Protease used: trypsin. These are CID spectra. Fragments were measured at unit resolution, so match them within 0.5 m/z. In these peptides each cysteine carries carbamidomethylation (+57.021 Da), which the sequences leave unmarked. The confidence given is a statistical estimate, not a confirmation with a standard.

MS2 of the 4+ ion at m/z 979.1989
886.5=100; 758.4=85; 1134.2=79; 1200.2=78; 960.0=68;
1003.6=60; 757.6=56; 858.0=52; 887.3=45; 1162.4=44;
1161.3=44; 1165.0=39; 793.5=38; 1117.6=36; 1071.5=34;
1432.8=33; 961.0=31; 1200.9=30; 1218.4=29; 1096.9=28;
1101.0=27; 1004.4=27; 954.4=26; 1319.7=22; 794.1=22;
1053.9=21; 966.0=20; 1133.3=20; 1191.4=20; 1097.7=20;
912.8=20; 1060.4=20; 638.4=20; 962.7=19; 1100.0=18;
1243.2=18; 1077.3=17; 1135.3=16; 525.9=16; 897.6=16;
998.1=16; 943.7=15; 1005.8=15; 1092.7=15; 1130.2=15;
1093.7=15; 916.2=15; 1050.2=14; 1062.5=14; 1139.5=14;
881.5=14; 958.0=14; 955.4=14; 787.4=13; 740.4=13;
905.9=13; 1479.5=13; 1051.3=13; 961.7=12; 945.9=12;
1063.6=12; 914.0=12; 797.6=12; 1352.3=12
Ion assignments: 525.9 y9++, 638.4 y11++, 793.5 y15++, 858.0 y16++, 886.5 y17++, 960.0 y18++, 1003.6 y19++, 1060.4 y20++, 1117.6 y21++, 1161.3 y22++, 962.7 y28+++, 1005.8 y29+++, 1243.2 y35+++, 1479.5 b14, 954.4 b18++, 998.1 b19++, 1071.5 b20++, 1100.0 b21++, 1165.0 b22++, 1200.2 b23++, 1319.7 b26++, 1062.5 b20-H2O++, 740.4 b14++ or a7
Putative peptide: DASSYLMMEHVSGALSDLSFGEAPAAPQPSMSSEERK via the M+1 peak 90%
Modifications: none
Formula: C165H258N44O60S3
Calculated mass: 3911.7652 Da
Neutral mass: 3912.766 Da (M+1 peak)